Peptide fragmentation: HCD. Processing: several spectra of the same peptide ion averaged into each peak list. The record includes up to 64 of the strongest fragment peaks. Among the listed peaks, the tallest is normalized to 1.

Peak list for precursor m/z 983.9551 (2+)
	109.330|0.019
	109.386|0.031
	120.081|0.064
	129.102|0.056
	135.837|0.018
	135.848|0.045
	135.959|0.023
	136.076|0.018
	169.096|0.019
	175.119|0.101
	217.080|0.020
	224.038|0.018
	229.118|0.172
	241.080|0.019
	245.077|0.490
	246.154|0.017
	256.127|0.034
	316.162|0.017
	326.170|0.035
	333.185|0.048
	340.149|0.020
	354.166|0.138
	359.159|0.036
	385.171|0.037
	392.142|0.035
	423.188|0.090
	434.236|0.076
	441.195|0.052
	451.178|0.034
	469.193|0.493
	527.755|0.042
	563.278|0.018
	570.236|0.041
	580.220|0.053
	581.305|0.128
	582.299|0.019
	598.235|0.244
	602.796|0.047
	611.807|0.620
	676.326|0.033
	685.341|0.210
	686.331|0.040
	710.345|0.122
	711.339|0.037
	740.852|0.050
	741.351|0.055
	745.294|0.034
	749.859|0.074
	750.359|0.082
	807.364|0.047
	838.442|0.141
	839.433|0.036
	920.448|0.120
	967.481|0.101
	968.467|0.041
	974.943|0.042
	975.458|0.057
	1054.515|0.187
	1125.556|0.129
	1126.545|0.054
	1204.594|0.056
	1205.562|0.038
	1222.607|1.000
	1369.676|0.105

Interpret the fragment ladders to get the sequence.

The uncharged mass of the precursor at m/z 983.9551 (2+) is 1965.896 Da.

y fragments, read from the C-terminus, starting with one water and one proton (19.018):
y1 175.119: +156.101 = R
y2 246.154: +71.035 = A
y3 333.185: +87.031 = S
y4 434.236: +101.051 = T
y5 581.305: +147.069 = F
y6 710.345: +129.040 = E
y7 838.442: +128.097 = K
y8 967.481: +129.039 = E
y9 1054.515: +87.034 = S
y10 1125.556: +71.041 = A
y11 1222.607: +97.051 = P
y12 1369.676: +147.069 = F
The gap from the last y ion to the whole peptide (MH+) is 597.23, which corresponds to a gap that this step does not resolve

b series (read from the N-terminus; start 1.007, a proton):
b2 241.080: +240.073 = maybe C + H; order not shown
b3 354.166: +113.086 = L/I
b4 469.193: +115.027 = D
b5 598.235: +129.042 = E
b6 745.294: +147.059 = F

So far the sequence reads {240.073}LDEFPASEKEFTSAR, with masses in place of the unread parts. Mass does not tell L from I, so L stands for either.

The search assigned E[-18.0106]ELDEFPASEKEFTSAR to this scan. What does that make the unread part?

240.073: E[-18.0106]E, 240.075 by calculation
Calculated mass 1965.896 Da; observed 1965.896 Da.

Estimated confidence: firm, 99%
Peak annotations: 175.119 (y1); 246.154 (y2); 333.185 (y3); 434.236 (y4); 581.305 (y5); 710.345 (y6); 838.442 (y7); 967.481 (y8); 1054.515 (y9); 527.755 (y9++); 1125.556 (y10); 563.278 (y10++); 1222.607 (y11); 611.807 (y11++); 1369.676 (y12); 685.341 (y12++); 749.859 (y13++); 807.364 (y14++); 241.080 (b2); 354.166 (b3); 469.193 (b4); 598.235 (b5); 745.294 (b6); 316.162 (y3-NH3); 1204.594 (y11-H2O); 1205.562 (y11-NH3); 602.796 (y11-H2O++); 676.326 (y12-H2O++); 740.852 (y13-H2O++); 741.351 (y13-NH3++); 451.178 (b4-H2O); 580.220 (b5-H2O); 326.170 (a3); 441.195 (a4); 570.236 (a5); 974.943 (p-H2O++); 169.096 (int PA); 217.080 (int SE); 229.118 (int LD); 245.077 (int DE); 256.127 (int PAS); 385.171 (int PASE); 392.142 (int DEF); 120.081 (immonium F); 582.299 (y5 iso1); 711.339 (y6 iso1); 750.359 (y13++ iso1); 839.433 (y7 iso1); 975.458 (p-H2O++ iso1); 1126.545 (y10 iso1)